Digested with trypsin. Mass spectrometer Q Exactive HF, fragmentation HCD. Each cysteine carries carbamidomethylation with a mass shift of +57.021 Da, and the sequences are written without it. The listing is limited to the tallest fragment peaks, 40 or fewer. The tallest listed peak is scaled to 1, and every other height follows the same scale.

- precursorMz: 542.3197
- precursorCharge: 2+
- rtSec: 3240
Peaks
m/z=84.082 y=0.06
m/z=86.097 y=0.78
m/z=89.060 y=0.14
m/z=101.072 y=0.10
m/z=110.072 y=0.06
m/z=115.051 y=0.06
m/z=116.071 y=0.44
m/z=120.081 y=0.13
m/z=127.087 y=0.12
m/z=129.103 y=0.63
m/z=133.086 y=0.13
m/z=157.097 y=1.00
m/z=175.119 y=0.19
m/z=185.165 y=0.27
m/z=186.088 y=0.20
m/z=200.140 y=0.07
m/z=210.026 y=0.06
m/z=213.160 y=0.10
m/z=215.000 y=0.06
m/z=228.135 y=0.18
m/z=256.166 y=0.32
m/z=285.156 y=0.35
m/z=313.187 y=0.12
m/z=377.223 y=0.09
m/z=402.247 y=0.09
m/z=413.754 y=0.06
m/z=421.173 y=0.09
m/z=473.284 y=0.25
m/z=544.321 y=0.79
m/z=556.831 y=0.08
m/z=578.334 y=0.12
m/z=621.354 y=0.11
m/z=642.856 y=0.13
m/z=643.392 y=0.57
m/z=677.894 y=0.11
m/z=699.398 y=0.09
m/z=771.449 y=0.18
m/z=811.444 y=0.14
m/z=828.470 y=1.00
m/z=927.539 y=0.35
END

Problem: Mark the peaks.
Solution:
ion	m/z
y1	175.119
y3	402.247
y4	473.284
y5	544.321
y6	643.392
y7	771.449
y8	828.470
y9	927.539
b1	157.097
b2	256.166
b3	313.187
y8-NH3	811.444
a1	129.103
internal-GQ	186.088
internal-QV-CO	200.140
internal-QV	228.135
internal-VGQ	285.156
L/I immonium	86.097
Q immonium	101.072

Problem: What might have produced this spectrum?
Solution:
* (carb)-LVGQVAANLR	0.85

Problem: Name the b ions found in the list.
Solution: b1, b2 and b3.